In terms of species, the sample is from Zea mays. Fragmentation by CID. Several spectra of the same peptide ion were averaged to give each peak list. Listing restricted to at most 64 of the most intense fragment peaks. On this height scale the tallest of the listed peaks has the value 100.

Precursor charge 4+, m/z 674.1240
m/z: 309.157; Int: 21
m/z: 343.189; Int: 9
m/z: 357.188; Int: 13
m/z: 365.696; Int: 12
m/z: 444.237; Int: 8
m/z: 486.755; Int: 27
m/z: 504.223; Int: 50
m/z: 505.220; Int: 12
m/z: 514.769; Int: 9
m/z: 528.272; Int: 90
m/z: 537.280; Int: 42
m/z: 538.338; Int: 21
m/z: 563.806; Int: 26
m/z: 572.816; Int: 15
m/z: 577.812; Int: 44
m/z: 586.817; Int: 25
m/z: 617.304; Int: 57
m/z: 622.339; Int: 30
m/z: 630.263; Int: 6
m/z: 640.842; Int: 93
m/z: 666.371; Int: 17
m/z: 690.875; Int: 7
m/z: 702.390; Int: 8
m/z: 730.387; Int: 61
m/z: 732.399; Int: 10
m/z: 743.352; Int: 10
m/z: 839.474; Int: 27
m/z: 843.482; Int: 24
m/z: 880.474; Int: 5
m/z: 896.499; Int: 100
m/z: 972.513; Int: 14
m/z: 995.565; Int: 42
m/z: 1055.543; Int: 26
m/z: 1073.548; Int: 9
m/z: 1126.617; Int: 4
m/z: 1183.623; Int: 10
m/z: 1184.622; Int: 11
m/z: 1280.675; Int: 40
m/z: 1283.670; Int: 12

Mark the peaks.
309.16  b6^2+
343.19  internal TVAA
365.70  b7^2+
486.76  b9^2+
504.22  b5
505.22  b5 iso1
528.27  b10-18^2+
537.28  b10^2+
538.34  y4
563.81  y10^2+
577.81  b11-18^2+
586.82  b11^2+
617.30  b6
622.34  b12^2+
640.84  y12^2+
702.39  a7
730.39  b7
839.47  y7
843.48  b8
896.50  y8
972.51  b9
995.57  y9
1055.54  b10-18
1073.55  b10
1126.62  y10
1183.62  y11
1184.62  y11 iso1
1280.68  y12

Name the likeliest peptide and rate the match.
HASHALLLETVAAVPGMVGGMLLHLR (confidence 99%)

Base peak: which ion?
The annotation at m/z 896.499 is y8, which stands for the last 8 residues (GGMLLHLR), charge 1+.